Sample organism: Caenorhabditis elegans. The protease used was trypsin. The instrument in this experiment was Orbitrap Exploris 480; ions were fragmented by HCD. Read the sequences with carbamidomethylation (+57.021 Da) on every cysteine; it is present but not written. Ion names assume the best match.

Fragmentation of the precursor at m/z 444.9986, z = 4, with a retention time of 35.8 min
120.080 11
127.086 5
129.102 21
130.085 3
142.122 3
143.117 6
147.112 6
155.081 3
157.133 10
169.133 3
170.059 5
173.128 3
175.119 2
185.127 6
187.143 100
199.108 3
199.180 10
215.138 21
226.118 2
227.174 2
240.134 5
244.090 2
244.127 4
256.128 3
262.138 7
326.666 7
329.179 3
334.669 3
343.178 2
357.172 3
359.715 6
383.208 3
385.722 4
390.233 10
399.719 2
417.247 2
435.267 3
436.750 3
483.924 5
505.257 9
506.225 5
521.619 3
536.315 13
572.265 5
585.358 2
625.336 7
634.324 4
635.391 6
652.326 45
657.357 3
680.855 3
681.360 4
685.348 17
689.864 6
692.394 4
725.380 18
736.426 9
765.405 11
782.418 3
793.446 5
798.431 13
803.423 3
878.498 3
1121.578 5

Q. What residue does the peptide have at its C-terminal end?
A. Lysine (K).

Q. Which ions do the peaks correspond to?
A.
147.11: y1
262.14: y2
390.23: y3
505.26: y4
652.33: y5
326.67: y5(2+)
765.41: y6
383.21: y6(2+)
878.50: y7
1121.58: y9
625.34: y10(2+)
689.86: y11(2+)
725.38: y12(2+)
483.92: y12(3+)
521.62: y13(3+)
215.14: b2
129.10: y1-H2O
130.09: y1-NH3
244.13: y2-H2O
634.32: y5-H2O
680.86: y11-H2O(2+)
681.36: y11-NH3(2+)
187.14: a2
157.13: internal-LA-CO
185.13: internal-LA
199.18: internal-LL-CO
227.17: internal-LL
244.09: internal-DQ
329.18: internal-AEK
357.17: internal-DQL
506.23: internal-FDKD
120.08: imm. F

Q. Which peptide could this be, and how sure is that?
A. TLLAEKDQLIFDKDK - 99%